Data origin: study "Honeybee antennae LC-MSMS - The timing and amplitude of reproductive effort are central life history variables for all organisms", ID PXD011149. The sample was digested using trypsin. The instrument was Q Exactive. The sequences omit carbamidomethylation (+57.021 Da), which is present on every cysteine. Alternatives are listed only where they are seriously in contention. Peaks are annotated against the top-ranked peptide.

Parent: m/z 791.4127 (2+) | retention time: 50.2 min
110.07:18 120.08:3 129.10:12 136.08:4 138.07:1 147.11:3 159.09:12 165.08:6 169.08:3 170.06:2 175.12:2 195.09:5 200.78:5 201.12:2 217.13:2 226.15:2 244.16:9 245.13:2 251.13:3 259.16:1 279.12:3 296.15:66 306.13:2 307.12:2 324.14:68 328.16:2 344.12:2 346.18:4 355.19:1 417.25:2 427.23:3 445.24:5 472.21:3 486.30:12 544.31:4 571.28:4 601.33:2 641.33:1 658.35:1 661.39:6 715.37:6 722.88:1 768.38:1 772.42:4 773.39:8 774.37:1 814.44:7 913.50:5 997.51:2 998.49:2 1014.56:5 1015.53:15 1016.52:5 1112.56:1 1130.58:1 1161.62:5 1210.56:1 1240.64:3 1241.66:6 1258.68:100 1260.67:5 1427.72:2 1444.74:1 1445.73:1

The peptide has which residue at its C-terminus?
That is lysine (K).

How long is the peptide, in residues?
The peptide is 14 residues long.

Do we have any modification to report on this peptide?
No, none to report.

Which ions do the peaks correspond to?
110.07 imm H, 120.08 imm F, 129.10 y1-H2O, 147.11 y1, 159.09 imm W, 201.12 int TV, 217.13 int PF-CO, 226.15 y2-H2O, 244.16 y2, 245.13 int PF, 296.15 a2, 306.13 b2-H2O, 324.14 b2, 328.16 int PFT-H2O, 344.12 int NDGG, 346.18 int PFT, 445.24 int PFTV, 486.30 y5, 544.31 int PFTVV, 601.33 y6, 715.37 y7, 722.88 y13(2+), 768.38 b6, 814.44 y8, 913.50 y9, 1014.56 y10, 1161.62 y11, 1210.56 b11, 1241.66 y12-NH3, 1258.68 y12, 1427.72 y13-NH3, 1444.74 y13

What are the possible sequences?
HWPFTVVNDGGKPK, confident, 99%

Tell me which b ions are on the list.
b2, b6 and b11.

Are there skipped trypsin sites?
The peptide contains none.

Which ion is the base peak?
The ion y12 accounts for m/z 1258.68: the last 12 residues (PFTVVNDGGKPK), charge 1+.

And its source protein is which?
Heat shock 70 kDa protein cognate 4 (Hsc70-4, A0A7M6UCT9), residues 89 to 102.